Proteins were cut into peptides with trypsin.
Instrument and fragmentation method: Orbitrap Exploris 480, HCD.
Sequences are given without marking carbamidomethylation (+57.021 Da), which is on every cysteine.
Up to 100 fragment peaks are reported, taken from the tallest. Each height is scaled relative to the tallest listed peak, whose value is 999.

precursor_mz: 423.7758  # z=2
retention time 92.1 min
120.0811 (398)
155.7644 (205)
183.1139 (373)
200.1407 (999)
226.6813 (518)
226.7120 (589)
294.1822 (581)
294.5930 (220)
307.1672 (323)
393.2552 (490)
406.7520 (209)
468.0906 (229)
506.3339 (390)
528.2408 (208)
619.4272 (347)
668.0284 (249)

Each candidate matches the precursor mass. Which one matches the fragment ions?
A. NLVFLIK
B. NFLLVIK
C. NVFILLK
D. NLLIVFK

D.

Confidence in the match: secure
Explained peaks: 200.14 [a2], 294.18 [y2], 393.26 [y3], 120.08 [imm. F], 506.33 [y4], 619.43 [y5]